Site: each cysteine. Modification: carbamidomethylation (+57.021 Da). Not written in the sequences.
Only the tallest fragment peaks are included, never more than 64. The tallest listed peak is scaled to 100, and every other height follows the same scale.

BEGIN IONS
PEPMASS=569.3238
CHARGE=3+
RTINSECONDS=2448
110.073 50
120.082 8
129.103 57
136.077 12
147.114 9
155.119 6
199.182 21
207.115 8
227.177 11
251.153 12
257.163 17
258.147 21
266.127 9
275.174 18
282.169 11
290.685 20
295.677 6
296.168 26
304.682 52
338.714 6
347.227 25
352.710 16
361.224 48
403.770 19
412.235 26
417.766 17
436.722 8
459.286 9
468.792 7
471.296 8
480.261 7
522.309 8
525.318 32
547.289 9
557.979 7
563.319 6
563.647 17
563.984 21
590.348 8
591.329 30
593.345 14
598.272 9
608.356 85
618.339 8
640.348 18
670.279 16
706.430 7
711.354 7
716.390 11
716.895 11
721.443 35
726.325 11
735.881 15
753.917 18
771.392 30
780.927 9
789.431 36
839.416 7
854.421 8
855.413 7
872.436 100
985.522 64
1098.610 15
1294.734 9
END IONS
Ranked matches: {"KAGLTHLITMDLHQK": "weak", "KAGLTHIITMDLHQK": "weak"}
The sequence fits with Ile and with Leu.
Measured neutral mass: 1704.950 Da
Peaks accounted for (best match):
872.436: y7
608.356: b6
985.522: y8
129.103: y1-H2O
304.682: b6 2+
110.073: H immonium
361.224: b7 2+
789.431: y14 2+
721.443: b7
525.318: y4
591.329: b11 2+
771.392: y6
296.168: b6-NH3 2+
412.235: y3
563.984: parent-NH3 3+ isotope
258.147: y2-NH3
199.182: int(LI-CO)
640.348: y5
275.174: y2
753.917: y13 2+
417.766: b8 2+
257.163: b3
563.647: parent-NH3 3+
352.710: b7-NH3 2+
1098.610: y9
251.153: int(HL)
716.895: y12-NH3 2+
227.177: int(LI)
716.390: b13 2+
459.286: b9-H2O 2+
266.127: int(HQ)
1294.734: b12
147.114: y1
780.927: y14-NH3 2+
590.348: b6-H2O
471.296: b5
618.339: y10 2+
120.082: b3-H2O 2+
854.421: y7-H2O
436.722: y7 2+
855.413: y7-NH3
563.319: parent-H2O 3+
295.677: b6-H2O 2+

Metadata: Origin (species): Homo sapiens. The spectra were recorded with HCD fragmentation.